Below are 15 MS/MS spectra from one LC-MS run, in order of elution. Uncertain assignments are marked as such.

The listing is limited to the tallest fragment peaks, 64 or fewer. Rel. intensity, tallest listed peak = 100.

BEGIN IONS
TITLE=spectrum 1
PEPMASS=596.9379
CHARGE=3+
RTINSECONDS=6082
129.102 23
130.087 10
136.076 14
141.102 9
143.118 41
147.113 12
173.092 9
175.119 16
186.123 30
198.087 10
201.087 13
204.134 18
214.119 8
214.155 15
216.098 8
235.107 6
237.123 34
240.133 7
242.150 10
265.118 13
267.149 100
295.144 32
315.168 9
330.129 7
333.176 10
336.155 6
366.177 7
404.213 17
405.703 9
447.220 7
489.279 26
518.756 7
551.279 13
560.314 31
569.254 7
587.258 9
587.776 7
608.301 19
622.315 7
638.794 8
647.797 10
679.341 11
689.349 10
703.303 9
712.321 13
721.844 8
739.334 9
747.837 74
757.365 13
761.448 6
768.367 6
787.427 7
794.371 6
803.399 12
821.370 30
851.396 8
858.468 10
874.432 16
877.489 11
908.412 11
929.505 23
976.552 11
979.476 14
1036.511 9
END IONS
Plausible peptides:
1. FFAEEEKNDAGFAE[Carbamidomethyl]K [75%]
Fragment matches: 129.102 is y1-H2O | 130.087 is y1-NH3 | 147.113 is y1 | 173.092 is int(AE-CO) | 201.087 is int(AE) | 267.149 is a2 | 295.144 is b2 | 315.168 is y2-H2O | 330.129 is int(AEE) | 333.176 is y2 | 366.177 is b3 | 404.213 is y3 | 518.756 is y9++ | 551.279 is y4 | 608.301 is y5 | 638.794 is y11-H2O++ | 647.797 is y11++ | 679.341 is y6 | 712.321 is y12++ | 739.334 is y13-NH3++ | 747.837 is y13++ | 794.371 is y7 | 821.370 is y14++ | 908.412 is y8 | 1036.511 is y9

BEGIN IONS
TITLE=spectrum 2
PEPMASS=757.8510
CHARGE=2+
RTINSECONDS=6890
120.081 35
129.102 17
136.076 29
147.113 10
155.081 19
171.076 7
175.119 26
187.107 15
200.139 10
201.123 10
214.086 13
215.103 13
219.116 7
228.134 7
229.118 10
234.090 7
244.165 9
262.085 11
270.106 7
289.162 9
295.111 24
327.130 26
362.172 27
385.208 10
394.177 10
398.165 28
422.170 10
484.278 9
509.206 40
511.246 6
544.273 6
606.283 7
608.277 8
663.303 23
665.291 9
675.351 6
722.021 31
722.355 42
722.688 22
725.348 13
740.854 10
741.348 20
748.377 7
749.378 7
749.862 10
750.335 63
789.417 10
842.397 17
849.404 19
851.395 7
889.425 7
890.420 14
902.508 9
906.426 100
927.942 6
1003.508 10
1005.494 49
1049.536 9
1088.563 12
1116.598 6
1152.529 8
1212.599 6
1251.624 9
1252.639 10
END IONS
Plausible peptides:
1. DVFM[Oxidation]VGVSGSTENR with an M+1 precursor [99%]
Fragment matches: 120.081 is Imm-F | 175.119 is y1 | 187.107 is a2 | 215.103 is b2 | 289.162 is y2 | 295.111 is int(FM[Oxidation]) | 362.172 is b3 | 394.177 is int(VFM[Oxidation]) | 509.206 is b4 | 544.273 is b5-CH4SO | 606.283 is y5 | 608.277 is b5 | 663.303 is y6 | 665.291 is b6 | 725.348 is precursor-CH4SO++ | 750.335 is y7 | 849.404 is y8 | 851.395 is b8 | 906.426 is y9 | 1005.494 is y10 | 1152.529 is y11

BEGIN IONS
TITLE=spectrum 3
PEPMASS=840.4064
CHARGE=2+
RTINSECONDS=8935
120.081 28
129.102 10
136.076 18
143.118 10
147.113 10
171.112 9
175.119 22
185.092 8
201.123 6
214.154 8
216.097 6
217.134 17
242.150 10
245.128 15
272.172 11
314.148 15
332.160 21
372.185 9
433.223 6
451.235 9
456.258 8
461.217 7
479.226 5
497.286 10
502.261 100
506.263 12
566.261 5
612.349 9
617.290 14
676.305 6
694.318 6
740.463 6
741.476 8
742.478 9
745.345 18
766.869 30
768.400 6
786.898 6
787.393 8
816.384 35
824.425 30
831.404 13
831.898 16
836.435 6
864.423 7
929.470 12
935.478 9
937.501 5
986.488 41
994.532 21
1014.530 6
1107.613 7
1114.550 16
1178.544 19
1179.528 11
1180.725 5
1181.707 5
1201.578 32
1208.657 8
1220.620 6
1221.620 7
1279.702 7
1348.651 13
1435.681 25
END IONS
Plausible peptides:
1. FPSFSQGLAQDPT[Formyl]TR [45%]
2. FPSFSQGLAQDPTT[Formyl]R [45%]
These differ only in where the modification sits.
Fragment matches (top candidate): 120.081 is Imm-F | 143.118 is int(GL-CO) | 171.112 is int(GL) | 175.119 is y1 | 185.092 is int(PS) | 216.097 is int(SQ) | 217.134 is a2 | 242.150 is int(GLA) | 245.128 is b2 | 314.148 is b3-H2O | 332.160 is b3 | 451.235 is a4 | 461.217 is b4-H2O | 479.226 is b4 | 502.261 is y4 | 566.261 is b5 | 617.290 is y5 | 676.305 is b6-H2O | 694.318 is b6 | 745.345 is y6 | 766.869 is y14++ | 816.384 is y7 | 831.404 is precursor-H2O++ | 831.898 is precursor-NH3++ | 836.435 is a8 | 864.423 is b8 | 929.470 is y8 | 986.488 is y9 | 1114.550 is y10 | 1178.544 is b11 | 1201.578 is y11 | 1348.651 is y12 | 1435.681 is y13

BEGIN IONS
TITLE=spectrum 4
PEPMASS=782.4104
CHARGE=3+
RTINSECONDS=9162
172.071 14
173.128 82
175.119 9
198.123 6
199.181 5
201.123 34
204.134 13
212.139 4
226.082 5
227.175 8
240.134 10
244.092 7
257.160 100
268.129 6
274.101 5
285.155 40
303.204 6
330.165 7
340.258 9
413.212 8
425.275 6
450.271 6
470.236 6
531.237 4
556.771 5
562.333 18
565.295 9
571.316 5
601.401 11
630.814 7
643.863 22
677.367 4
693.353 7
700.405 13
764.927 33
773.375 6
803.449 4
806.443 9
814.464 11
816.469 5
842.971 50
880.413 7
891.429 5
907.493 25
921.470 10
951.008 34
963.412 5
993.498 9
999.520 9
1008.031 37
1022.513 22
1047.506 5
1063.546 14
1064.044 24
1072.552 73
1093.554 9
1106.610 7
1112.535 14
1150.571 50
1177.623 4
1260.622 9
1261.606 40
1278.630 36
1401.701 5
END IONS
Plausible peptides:
1. TVENSEGVEIYPGRPDLVTLR with an M+1 precursor [99%]
Fragment matches: 173.128 is a2 | 175.119 is y1 | 201.123 is b2 | 226.082 is int(EN-H2O) | 244.092 is int(EN) | 274.101 is int(SEG) | 330.165 is b3 | 531.237 is b5 | 562.333 is y10++ | 601.401 is y5 | 643.863 is y11++ | 700.405 is y12++ | 764.927 is y13++ | 814.464 is y14++ | 842.971 is y15++ | 907.493 is y16++ | 951.008 is y17++ | 999.520 is y18-NH3++ | 1008.031 is y18++ | 1063.546 is y19-H2O++ | 1064.044 is y19-NH3++ | 1072.552 is y19++

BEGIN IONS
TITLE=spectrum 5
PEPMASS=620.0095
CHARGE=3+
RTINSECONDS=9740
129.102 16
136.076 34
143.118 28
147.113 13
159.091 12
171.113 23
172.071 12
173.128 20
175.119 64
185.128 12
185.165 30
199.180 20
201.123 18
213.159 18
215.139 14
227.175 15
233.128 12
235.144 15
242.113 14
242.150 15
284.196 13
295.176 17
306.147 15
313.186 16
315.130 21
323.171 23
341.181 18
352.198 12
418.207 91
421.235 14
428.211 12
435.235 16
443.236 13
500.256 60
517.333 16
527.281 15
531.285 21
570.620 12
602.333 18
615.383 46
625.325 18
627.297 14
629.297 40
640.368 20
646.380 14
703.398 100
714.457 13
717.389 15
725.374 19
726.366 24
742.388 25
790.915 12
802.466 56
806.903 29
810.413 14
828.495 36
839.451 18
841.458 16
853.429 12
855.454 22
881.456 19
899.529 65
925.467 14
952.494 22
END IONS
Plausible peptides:
1. LVDAQITN[Deamidated]SIVGEGSILK [75%]
Fragment matches: 129.102 is y1-H2O | 147.113 is y1 | 185.165 is a2 | 213.159 is b2 | 313.186 is int(AQI) | 315.130 is int(DAQ) | 352.198 is y7++ | 428.211 is int(DAQI) | 517.333 is y5 | 527.281 is b5 | 640.368 is b6 | 646.380 is y6 | 703.398 is y7 | 802.466 is y8 | 925.467 is b9-H2O

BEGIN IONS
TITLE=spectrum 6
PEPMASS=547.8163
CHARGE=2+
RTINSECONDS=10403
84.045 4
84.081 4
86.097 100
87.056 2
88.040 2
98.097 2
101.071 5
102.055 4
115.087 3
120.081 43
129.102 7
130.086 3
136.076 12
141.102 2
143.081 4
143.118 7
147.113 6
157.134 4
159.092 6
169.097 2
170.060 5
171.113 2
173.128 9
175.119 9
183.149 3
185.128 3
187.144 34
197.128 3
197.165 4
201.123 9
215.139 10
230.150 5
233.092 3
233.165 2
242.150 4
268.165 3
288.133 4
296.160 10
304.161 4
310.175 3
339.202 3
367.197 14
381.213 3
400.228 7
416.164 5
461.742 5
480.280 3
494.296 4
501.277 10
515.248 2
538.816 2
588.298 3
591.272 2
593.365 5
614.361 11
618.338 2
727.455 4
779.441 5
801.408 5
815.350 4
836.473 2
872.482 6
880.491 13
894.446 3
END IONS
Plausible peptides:
1. TLTWVLAYK [98%]
Fragment matches: 84.081 is Imm-K-NH3 | 86.097 is Imm-L/I | 129.102 is y1-H2O | 130.086 is y1-NH3 | 136.076 is Imm-Y | 147.113 is y1 | 157.134 is int(LA-CO) | 159.092 is Imm-W | 185.128 is int(LA) | 187.144 is a2 | 197.128 is b2-H2O | 215.139 is b2 | 288.133 is int(TW) | 310.175 is y2 | 381.213 is y3 | 494.296 is y4 | 593.365 is y5 | 779.441 is y6 | 880.491 is y7

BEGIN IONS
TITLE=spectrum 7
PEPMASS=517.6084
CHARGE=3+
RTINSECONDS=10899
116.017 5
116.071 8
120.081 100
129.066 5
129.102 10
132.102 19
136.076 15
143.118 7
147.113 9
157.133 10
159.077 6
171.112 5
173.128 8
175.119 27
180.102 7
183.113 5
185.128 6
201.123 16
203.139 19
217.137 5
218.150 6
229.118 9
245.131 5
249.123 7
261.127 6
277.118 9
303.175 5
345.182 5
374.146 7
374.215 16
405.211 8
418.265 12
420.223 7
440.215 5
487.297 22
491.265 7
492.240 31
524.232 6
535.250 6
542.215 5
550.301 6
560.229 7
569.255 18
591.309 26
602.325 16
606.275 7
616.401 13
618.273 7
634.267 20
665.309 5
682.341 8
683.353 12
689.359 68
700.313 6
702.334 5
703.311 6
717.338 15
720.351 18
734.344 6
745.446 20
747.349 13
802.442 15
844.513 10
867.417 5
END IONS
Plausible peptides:
1. LM[Oxidation]VGGC[Carbamidomethyl]LLSDLAQR with an M+2 precursor [90%]
Fragment matches: 175.119 is y1 | 261.127 is b2 | 303.175 is y2 | 345.182 is y6++ | 374.146 is int(VGGC[Carbamidomethyl]) | 374.215 is y3 | 487.297 is y4 | 602.325 is y5 | 606.275 is a6 | 634.267 is b6 | 683.353 is b7-CH4SO | 689.359 is y6 | 747.349 is b7 | 802.442 is y7

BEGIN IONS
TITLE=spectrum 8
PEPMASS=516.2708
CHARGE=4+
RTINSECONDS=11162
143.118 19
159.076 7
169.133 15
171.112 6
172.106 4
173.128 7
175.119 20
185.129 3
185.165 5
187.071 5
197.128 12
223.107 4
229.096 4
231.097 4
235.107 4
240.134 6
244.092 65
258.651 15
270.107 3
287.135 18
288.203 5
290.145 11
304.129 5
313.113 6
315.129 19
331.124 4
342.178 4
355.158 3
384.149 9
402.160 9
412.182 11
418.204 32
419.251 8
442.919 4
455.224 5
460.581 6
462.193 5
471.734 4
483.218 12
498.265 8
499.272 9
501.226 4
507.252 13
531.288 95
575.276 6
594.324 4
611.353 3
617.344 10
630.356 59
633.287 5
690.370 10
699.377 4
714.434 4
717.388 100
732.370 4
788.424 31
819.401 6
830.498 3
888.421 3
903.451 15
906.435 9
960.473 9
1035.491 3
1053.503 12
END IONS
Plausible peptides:
1. GIVNNLAEPVFSSDTPMIR with an M+2 precursor [99%]
Fragment matches: 143.118 is a2 | 171.112 is b2 | 175.119 is y1 | 258.651 is y4++ | 288.203 is y2 | 498.265 is b5 | 499.272 is y4-NH3 | 594.324 is b6-NH3 | 611.353 is b6 | 617.344 is y5 | 732.370 is y6 | 819.401 is y7 | 888.421 is y8-H2O | 906.435 is y8 | 1035.491 is y9-H2O | 1053.503 is y9

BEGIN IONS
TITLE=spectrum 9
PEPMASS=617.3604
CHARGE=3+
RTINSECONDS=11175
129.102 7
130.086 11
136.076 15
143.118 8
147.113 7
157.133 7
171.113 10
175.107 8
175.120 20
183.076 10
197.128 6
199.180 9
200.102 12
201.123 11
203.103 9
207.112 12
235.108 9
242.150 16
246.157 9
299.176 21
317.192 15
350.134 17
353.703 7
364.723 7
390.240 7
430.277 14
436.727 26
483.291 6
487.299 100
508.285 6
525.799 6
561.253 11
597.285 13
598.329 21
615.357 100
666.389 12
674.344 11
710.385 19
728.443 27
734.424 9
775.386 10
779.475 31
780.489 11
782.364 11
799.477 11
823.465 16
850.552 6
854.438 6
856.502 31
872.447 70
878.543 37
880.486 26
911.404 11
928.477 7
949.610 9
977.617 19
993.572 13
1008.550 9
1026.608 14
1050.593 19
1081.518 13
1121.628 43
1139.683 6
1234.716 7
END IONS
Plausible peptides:
1. EGRPLLLVVPTLEEAGR with an M+1 precursor [99%]
Fragment matches: 175.120 is y1 | 390.240 is b7++ | 436.727 is y8++ | 561.253 is y5 | 666.389 is b6 | 674.344 is y6 | 775.386 is y7 | 779.475 is b7 | 850.552 is a8 | 854.438 is y8-H2O | 872.447 is y8 | 878.543 is b8 | 949.610 is a9 | 977.617 is b9

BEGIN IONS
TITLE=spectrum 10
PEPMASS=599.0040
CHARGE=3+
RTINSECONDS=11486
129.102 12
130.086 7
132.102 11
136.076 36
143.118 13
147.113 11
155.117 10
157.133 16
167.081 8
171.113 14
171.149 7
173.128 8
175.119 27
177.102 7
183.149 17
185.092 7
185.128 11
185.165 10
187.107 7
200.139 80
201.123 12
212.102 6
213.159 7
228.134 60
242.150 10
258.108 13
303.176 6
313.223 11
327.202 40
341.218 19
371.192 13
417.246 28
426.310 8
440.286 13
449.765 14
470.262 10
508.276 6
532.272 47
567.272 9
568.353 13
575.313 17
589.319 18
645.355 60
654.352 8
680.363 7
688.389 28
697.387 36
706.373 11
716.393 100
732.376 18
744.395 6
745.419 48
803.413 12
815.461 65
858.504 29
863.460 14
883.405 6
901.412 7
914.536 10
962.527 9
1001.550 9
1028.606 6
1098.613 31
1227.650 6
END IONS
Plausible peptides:
1. [Carbamidomethyl]-GIVLQEPSVVALDLER [70%]
Fragment matches: 143.118 is int(VA-CO) | 157.133 is int(AL-CO) | 167.081 is int(PS-H2O) | 171.113 is int(VA) | 175.119 is y1 | 185.092 is int(PS) | 185.128 is int(AL) | 185.165 is int(IV-CO) | 187.107 is int(SV) | 200.139 is a2 | 213.159 is int(IV) | 228.134 is b2 | 242.150 is int(LQ) | 258.108 is int(QE) | 327.202 is b3 | 341.218 is int(VLQ) | 371.192 is int(LQE) | 417.246 is y3 | 440.286 is b4 | 470.262 is int(VLQE) | 532.272 is y4 | 645.355 is y5 | 680.363 is b6-NH3 | 697.387 is b6 | 716.393 is y6 | 815.461 is y7 | 863.460 is b8-H2O | 914.536 is y8 | 962.527 is b9-H2O | 1098.613 is y10 | 1227.650 is y11

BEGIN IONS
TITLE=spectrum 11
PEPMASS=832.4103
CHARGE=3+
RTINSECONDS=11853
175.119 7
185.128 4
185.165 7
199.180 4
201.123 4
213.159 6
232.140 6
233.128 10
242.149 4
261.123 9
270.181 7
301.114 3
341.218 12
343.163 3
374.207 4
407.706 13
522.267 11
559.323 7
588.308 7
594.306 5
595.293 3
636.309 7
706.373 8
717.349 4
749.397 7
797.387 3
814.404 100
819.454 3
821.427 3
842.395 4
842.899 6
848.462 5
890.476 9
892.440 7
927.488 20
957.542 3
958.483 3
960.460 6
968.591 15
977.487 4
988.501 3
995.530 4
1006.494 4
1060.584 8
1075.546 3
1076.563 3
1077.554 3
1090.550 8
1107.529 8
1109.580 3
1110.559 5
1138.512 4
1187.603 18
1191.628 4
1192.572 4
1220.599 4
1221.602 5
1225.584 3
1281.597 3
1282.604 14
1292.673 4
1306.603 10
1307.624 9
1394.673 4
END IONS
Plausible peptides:
1. VLQFAFDGQADNPYLPENIEGR with an M+2 precursor [99%]
Fragment matches: 175.119 is y1 | 185.165 is a2 | 213.159 is b2 | 232.140 is y2 | 233.128 is int(PY-CO) | 242.149 is int(LQ) | 261.123 is int(PY) | 301.114 is int(DGQ) | 341.218 is b3 | 374.207 is int(PYL) | 407.706 is y7++ | 559.323 is b5 | 588.308 is y5 | 594.306 is y10++ | 717.349 is y6 | 814.404 is y7 | 927.488 is y8 | 1006.494 is b9 | 1090.550 is y9 | 1187.603 is y10 | 1192.572 is b11 | 1306.603 is b12

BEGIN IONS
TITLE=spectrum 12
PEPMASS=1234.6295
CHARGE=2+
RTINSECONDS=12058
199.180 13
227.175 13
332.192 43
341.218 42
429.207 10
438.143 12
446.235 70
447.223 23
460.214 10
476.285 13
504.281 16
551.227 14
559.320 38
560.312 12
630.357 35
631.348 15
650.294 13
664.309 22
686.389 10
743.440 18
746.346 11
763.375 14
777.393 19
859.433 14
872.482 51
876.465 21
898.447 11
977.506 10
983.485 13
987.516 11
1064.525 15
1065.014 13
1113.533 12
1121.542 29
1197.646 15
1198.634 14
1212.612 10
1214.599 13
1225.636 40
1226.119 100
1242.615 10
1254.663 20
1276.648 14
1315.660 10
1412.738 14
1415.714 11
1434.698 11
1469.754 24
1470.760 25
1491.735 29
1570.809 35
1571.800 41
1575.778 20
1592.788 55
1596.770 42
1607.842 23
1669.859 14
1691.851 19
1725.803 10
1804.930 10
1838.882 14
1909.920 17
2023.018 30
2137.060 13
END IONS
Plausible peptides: not identified

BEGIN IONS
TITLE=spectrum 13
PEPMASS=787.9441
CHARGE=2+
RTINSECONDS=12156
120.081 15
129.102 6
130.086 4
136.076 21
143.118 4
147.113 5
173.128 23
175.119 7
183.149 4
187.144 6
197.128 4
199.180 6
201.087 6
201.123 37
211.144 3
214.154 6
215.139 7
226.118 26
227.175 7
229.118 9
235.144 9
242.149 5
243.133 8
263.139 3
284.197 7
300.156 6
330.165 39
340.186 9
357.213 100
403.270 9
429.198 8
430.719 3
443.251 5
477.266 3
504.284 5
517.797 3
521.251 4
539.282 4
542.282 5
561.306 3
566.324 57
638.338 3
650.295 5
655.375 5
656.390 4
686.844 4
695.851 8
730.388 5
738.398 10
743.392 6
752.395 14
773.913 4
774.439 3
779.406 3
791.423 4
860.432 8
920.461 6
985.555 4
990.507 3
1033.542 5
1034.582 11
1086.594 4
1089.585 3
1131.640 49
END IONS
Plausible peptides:
1. SLELPPFTLVGATTK with an M+1 precursor [65%]
Fragment matches: 120.081 is Imm-F | 129.102 is y1-H2O | 130.086 is y1-NH3 | 147.113 is y1 | 173.128 is a2 | 201.123 is b2 | 330.165 is b3 | 340.186 is int(ELP) | 443.251 is b4 | 477.266 is y5 | 517.797 is y10++ | 566.324 is y11++ | 1034.582 is y10 | 1131.640 is y11

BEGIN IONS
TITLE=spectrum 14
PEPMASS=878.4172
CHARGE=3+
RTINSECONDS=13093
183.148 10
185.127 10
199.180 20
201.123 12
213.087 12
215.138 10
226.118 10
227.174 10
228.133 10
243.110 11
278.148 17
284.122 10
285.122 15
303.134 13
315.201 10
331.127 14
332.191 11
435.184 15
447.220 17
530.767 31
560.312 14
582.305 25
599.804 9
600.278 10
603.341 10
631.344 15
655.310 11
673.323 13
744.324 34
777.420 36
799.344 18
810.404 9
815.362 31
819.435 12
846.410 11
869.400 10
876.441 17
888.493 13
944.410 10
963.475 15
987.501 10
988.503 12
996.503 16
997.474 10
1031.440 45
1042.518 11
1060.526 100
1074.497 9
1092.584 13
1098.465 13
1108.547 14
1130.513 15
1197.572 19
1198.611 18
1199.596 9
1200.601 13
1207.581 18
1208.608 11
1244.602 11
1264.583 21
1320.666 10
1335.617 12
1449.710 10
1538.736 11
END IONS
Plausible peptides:
1. TEDPDQIIADVVAGM[Oxidation]PSGTDLSVER with an M+2 precursor [90%]
Fragment matches: 213.087 is b2-H2O | 228.133 is int(VAG) | 530.767 is y10++ | 603.341 is y5 | 799.344 is b7 | 876.441 is y8 | 963.475 is y9 | 1042.518 is y10-H2O | 1060.526 is y10 | 1197.572 is b11 | 1264.583 is y12 | 1335.617 is y13

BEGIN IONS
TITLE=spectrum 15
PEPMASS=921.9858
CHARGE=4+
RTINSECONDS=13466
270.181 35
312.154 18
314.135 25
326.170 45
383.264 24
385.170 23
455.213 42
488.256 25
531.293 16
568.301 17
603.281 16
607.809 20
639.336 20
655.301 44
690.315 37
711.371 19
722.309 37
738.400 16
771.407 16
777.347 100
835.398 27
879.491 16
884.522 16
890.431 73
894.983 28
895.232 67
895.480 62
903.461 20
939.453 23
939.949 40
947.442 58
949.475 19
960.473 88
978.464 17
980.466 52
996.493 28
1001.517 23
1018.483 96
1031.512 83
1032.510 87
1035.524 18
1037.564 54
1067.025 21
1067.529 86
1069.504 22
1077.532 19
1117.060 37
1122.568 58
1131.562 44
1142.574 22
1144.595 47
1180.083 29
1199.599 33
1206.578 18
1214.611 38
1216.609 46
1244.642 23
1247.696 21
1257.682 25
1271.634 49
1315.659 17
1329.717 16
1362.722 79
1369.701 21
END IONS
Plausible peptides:
1. LGVLPGSLNADPLDPEVELAVANQGPVQLSSDQGQR with an M+1 precursor [85%]
Fragment matches: 270.181 is b3 | 326.170 is int(DPL) | 383.264 is b4 | 455.213 is int(LDPE) | 488.256 is y4 | 603.281 is y5 | 607.809 is y11++ | 639.336 is int(PEVELA) | 690.315 is y6 | 777.347 is y7 | 890.431 is y8 | 1018.483 is y9 | 1037.564 is b11 | 1214.611 is y11 | 1247.696 is b13 | 1271.634 is y12 | 1315.659 is y25-NH3++ | 1362.722 is b14

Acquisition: Experimental condition: organism: Synechococcus; treatment: cyanophage infection. Proteins were subjected to digestion with trypsin. Note that the data were acquired on Q Exactive with HCD fragmentation.